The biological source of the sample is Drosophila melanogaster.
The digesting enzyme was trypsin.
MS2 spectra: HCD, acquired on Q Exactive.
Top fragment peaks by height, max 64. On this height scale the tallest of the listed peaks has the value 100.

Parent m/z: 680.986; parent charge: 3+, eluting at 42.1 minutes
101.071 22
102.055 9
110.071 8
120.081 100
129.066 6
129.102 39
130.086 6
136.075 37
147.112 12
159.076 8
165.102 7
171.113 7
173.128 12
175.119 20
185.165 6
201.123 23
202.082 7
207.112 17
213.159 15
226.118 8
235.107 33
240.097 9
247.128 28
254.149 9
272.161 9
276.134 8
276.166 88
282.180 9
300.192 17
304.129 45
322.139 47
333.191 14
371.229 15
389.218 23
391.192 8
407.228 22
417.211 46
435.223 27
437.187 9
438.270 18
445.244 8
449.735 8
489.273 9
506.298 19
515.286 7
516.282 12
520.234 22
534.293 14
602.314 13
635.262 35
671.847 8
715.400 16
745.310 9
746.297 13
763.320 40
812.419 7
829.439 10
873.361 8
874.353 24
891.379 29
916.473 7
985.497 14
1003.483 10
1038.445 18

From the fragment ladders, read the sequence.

The precursor sits at m/z 680.986 with charge 3+, so the neutral mass is 2039.936 Da.

The y-ion series, read from the C-terminus, with a start of 19.018 (water plus a proton):
y1 175.119: +156.101 = R
y2 276.166: +101.047 = T
y3 391.192: +115.026 = D
y4 520.234: +129.042 = E
y5 635.262: +115.028 = D
y6 763.320: +128.058 = Q
y7 891.379: +128.059 = Q
y8 1038.445: +147.066 = F
Subtracting the last y ion from MH+: 1002.50 = an unresolved gap

b series | from N-terminus | start H+ (1.007):
b ion 515.286: +514.279 = an unresolved gap
b ion 602.314: +87.028 = S
b ion 715.400: +113.086 = L/I
b ion 829.439: +114.039 = N
b ion 916.473: +87.034 = S

Given the precursor mass, the b ion at 916.473 and the y ion at 1038.445 break bonds that are 87.03 apart: S

These steps get as far as [514.279 Da]SLNSSFQQDEDTR, leaving the gaps open. Leu and Ile weigh the same, so both are written L.

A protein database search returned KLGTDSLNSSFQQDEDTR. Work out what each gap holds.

514.279 = KLGTD (calculated 514.275)
Its calculated mass is 2039.940 Da, and the precursor gives 2039.936.

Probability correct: 0.99
Matched peaks: Imm-Q 101.071 | Imm-E 102.055 | Imm-F 120.081 | int(GT) 159.076 | int(LG) 171.113 | int(SL-CO) 173.128 | y1 175.119 | int(SL) 201.123 | int(NS) 202.082 | int(SF-CO) 207.112 | int(SF) 235.107 | int(LGT-H2O) 254.149 | int(LGT) 272.161 | int(FQ) 276.134 | y2 276.166 | b3-NH3 282.180 | int(SSF-H2O) 304.129 | int(SSF) 322.139 | y3 391.192 | y7-H2O(2+) 437.187 | b9-H2O(2+) 449.735 | b5 515.286 | y4 520.234 | b6 602.314 | y5 635.262 | b7 715.400 | y6-H2O 745.310 | y6-NH3 746.297 | y6 763.320 | b8-NH3 812.419 | b8 829.439 | y7-H2O 873.361 | y7-NH3 874.353 | y7 891.379 | b9 916.473 | b10-H2O 985.497 | y8 1038.445